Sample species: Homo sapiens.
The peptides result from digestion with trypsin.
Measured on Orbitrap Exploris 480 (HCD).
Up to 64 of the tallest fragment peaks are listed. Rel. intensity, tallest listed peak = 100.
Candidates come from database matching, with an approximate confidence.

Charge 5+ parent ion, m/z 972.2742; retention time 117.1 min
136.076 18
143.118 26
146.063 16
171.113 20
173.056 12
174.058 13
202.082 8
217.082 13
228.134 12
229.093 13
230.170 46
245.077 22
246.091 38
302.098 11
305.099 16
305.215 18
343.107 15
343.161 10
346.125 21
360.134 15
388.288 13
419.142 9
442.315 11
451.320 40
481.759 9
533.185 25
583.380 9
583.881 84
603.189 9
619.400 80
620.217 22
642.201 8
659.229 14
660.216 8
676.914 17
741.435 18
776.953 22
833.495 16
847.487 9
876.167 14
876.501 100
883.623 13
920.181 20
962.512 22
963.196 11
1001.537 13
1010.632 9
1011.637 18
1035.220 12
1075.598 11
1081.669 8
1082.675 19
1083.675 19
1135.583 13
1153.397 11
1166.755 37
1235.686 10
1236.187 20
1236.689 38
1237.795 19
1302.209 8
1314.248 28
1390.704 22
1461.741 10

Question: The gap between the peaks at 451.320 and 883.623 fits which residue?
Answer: The two peaks differ by 432.303; this matches lysine (K) with a TMTpro tag, residue mass 432.302.

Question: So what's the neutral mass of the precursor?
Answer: With 1.00728 as the proton mass, (m/z − 1.00728) × 5 = 4856.335 Da.

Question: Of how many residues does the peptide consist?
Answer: 36 amino acid residues.

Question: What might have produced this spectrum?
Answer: [+42.0106]-MMNNSGYSDAGLGLGDETDEMPSTEK[+304.2071]DLAEDAPWK[+304.2071]K[+304.2071]
Reliability: 99%
Could also be: none found

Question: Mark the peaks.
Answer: 451.320 (y1); 883.623 (y2); 442.315 (y2++); 1166.755 (y4); 583.881 (y4++); 1237.795 (y5); 619.400 (y5++); 676.914 (y6++); 741.435 (y7++); 776.953 (y8++); 833.495 (y9++); 1314.248 (y15++); 876.501 (y15+++); 920.181 (y16+++); 963.196 (y17+++); 1001.537 (y18+++); 1035.220 (y19+++); 1135.583 (y22+++); 174.058 (b1); 305.099 (b2); 419.142 (b3); 533.185 (b4); 620.217 (b5); 603.189 (b5-NH3); 659.229 (b6-H2O); 660.216 (b6-NH3); 1153.397 (b11-NH3); 146.063 (a1); 143.118 (internal GL-CO); 171.113 (internal GL); 173.056 (internal GD); 202.082 (internal NS); 217.082 (internal TD); 228.134 (internal GLG); 229.093 (internal NN); 245.077 (internal DE); 246.091 (internal MN); 302.098 (internal GDE); 343.161 (internal GLGD); 346.125 (internal DET); 360.134 (internal MNN); 847.487 (internal PSTEK[+304.2071]); 962.512 (internal PSTEK[+304.2071]D); 136.076 (Y immonium); 305.215 (tag ion)